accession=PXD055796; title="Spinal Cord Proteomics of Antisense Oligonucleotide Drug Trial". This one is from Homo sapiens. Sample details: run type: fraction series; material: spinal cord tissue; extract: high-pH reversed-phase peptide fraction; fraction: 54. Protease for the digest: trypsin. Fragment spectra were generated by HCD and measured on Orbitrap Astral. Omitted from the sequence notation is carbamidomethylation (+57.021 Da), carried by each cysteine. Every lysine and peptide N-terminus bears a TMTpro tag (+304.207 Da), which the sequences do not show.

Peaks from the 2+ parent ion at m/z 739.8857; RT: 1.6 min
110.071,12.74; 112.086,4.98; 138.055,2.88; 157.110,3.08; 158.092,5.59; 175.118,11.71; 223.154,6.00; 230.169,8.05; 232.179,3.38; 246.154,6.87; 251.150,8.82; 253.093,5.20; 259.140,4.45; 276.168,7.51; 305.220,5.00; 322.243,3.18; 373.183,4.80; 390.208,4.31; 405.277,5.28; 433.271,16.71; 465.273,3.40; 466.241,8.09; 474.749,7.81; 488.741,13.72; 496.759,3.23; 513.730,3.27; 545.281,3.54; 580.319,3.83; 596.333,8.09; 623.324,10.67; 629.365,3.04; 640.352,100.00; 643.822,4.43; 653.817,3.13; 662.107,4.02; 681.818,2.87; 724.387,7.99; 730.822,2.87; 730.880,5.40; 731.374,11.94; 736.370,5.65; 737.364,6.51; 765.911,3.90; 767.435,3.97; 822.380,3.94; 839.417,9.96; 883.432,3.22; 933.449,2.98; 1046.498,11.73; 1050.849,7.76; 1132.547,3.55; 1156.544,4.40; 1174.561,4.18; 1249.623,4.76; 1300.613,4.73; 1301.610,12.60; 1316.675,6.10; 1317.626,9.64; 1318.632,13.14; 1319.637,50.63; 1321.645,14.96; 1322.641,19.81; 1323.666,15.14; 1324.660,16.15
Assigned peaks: 175.12 y1 +R; 276.17 y2 +T; 390.21 y3 +N; 640.35 y5 +HL; 883.43 y7 +QD; 1046.50 y8 +Y; 433.27 b1 +Q; 596.33 b2 +Y; 724.39 b3 +Q; 839.42 b4 +D; 488.74 b5^2 +H; 545.28 b6^2 +L; 158.09 y1-NH3; 259.14 y2-NH3; 373.18 y3-NH3; 623.32 y5-NH3; 737.36 y6-H2O; 643.82 b8-H2O^2; 405.28 a1; 730.88 parent-H2O^2; 731.37 parent-NH3^2; 223.15 internal-HL-CO; 251.15 internal-HL; 253.09 internal-DH; 466.24 internal-HLNT; 110.07 imm(H); 112.09 imm(R-NH3)
What it could be:
#1 QYQDHLNTR, 99%
Elemental formula: C57[13C]7H100N18[15N]2O20
Explained intensity: 52%
Backbone bonds with an ion: 8 of 8
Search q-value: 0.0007
Species: Homo sapiens